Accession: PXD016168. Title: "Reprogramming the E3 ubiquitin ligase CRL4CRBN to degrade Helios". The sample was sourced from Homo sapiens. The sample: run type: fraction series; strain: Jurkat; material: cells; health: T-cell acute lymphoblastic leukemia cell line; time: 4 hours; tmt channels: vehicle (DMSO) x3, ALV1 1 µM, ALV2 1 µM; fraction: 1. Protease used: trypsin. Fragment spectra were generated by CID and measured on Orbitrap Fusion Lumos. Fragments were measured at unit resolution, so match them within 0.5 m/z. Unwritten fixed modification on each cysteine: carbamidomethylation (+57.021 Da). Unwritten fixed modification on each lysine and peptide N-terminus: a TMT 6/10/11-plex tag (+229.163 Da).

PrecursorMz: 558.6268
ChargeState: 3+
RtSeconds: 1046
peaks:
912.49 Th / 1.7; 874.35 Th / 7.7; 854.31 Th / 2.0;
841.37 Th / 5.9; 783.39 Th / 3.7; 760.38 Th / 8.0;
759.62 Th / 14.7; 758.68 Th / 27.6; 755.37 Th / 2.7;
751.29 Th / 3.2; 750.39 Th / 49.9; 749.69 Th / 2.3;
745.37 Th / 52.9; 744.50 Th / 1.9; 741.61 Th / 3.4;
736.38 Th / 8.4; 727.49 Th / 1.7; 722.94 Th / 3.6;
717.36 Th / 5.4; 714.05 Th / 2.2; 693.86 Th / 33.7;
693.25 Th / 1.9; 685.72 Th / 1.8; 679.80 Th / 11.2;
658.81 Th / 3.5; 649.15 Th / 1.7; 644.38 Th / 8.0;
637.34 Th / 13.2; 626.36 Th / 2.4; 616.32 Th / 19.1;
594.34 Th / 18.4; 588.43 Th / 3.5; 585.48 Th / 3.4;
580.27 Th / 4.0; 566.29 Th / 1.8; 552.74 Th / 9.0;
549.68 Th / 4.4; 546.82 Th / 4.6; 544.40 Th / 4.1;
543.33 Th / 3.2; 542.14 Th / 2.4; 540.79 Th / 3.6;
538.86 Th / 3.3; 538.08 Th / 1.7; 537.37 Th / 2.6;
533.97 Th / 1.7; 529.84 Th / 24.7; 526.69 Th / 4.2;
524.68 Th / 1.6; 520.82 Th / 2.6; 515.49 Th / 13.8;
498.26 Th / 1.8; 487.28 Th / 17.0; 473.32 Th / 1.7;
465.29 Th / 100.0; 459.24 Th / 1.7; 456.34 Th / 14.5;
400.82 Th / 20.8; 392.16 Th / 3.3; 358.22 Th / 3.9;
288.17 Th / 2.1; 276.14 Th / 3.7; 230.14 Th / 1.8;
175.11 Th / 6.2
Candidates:
* QEEEERENLLR (confidence 0.99)
Chemical formula: C66[13C]4H117N20[15N]O26 | Error: +0.2 ppm | Matched intensity: 71% | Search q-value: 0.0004 | Observed mass: 1672.859 Da | Order not shown by the fragments: none
Peaks accounted for:
y1 175.11
y2 288.17
b1 358.22
y6++ 400.82
y7-H2O++ 456.34
y7++ 465.29
b2 487.28
y4 or b6++ 515.49
y8++ 529.84
parent-H2O+++ 552.74
b7++ 580.27
y9++ 594.34
b3 616.32
y5-H2O 626.36
b8++ 637.34
y5 644.38
y10++ 658.81
b9++ 693.86
a4 717.36
b4 745.37
b10++ 750.39
b5 874.35